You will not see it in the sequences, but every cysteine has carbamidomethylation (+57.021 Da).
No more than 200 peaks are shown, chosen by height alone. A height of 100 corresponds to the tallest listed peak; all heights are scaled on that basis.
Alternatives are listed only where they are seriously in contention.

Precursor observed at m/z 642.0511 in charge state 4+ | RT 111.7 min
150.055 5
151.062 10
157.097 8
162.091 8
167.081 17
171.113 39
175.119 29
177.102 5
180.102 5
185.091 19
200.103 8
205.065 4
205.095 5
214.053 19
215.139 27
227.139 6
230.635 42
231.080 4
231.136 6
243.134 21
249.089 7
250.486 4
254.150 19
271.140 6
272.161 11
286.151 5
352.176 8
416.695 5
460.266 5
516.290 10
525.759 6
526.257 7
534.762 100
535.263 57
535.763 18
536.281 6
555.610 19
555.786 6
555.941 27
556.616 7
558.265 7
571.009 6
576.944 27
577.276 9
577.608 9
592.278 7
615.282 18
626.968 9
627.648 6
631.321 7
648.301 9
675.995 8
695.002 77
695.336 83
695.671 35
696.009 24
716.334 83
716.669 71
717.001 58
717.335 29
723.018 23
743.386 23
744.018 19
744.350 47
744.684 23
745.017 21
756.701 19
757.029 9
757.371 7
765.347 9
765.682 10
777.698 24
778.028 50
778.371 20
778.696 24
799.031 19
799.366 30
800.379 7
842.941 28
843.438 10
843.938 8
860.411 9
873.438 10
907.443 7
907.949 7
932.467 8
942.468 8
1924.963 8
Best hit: GITM(ox)GFVDLM(ox)REDHVEQDRER
Conf.: almost certain
Mods: oxidation on M4 and oxidation on M10 | Calculated monoisotopic mass: 2564.1748 Da | Mass error: +0.2 ppm | Explained intensity: 48% | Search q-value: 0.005 | Measured neutral mass: 2564.175 Da | Order not shown by the fragments: G1-I2, G5-F6, L9-E12, H14-V15, Q17-D18, R19-E20
Annotation: 175.119 y1 | 460.266 y3 | 230.635 y3^2 | 352.176 y5^2 | 416.695 y6^2 | 534.762 y8^2 | 592.278 y9^2 | 576.944 y13^3 | 615.282 y14^3 | 648.301 y15^3 | 716.334 y17^3 | 765.347 y18^3 | 799.031 y19^3 | 171.113 b2 | 272.161 b3 | 286.151 y2-H2O | 558.265 y4-NH3 | 525.759 y8-H2O^2 | 254.150 b3-H2O | 177.102 GF-CO internal | 205.065 M(ox)G internal | 205.095 GF internal | 215.139 IT internal | 231.080 TM(ox)-H2O internal | 249.089 TM(ox) internal | 231.136 y3^2 isotope | 526.257 y8-H2O^2 isotope | 535.263 y8^2 isotope | 535.763 y8^2 2nd isotope | 577.276 y13^3 isotope | 577.608 y13^3 2nd isotope | 716.669 y17^3 isotope | 717.001 y17^3 2nd isotope | 717.335 y17^3 3rd isotope | 765.682 y18^3 isotope | 799.366 y19^3 isotope

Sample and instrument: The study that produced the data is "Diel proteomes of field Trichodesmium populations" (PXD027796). Hand-picked colonies rinsed in filtered seawater, collected on 0.2 µm filters and flash frozen; SDS protein extraction, tube-gel trypsin digestion; 4 h C18 nanoLC gradient on a Q Exactive HF, MS1 m/z 380-1280, data-dependent acquisition. Sample details: organism: Trichodesmium; material: colonies of mixed morphology; setting: open ocean surface, subtropical Atlantic; extract: SDS protein extract, tryptic digest. Digestion of the proteins employed trypsin. Instrument used: Q Exactive HF.